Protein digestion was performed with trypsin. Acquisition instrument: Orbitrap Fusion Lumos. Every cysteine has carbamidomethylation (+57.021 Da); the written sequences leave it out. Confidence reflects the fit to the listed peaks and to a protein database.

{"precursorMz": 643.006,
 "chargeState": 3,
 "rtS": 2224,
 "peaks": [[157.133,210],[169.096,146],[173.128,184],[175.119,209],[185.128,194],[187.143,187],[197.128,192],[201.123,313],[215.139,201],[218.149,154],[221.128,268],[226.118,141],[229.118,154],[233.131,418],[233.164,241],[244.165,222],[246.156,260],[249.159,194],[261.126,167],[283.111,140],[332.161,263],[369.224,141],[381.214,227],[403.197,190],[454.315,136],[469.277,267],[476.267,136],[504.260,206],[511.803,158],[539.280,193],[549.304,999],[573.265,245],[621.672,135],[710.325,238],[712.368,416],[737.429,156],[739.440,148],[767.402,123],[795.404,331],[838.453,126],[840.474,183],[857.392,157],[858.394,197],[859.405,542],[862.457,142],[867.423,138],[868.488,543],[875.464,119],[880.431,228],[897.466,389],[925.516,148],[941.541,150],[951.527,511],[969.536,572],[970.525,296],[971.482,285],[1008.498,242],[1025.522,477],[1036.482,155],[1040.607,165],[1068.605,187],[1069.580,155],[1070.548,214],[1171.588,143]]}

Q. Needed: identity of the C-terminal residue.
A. Residue: lysine (K).

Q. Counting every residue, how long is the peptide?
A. 17 residues.

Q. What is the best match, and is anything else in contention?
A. IAIRPTSETVM[Oxidation]YPAYAK, 99%

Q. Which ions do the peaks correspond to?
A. y2+ at 218.149, y3+ at 381.214, y5+ at 549.304, y6+ at 712.368, y7+ at 859.405, b2+ at 185.128, b4+ at 454.315, b7+ at 739.440, b8+ at 868.488, b9+ at 969.536, b10+ at 1068.605, y2-NH3+ at 201.123, y7-CH4SO+ at 795.404, b9-H2O+ at 951.527, b9-H2O++ at 476.267, a2+ at 157.133, a9+ at 941.541, a10+ at 1040.607, precursor-CH4SO+++ at 621.672, internal-YPA at 332.161, internal-PAYA at 403.197

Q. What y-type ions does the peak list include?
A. y2, y3, y5, y6 and y7.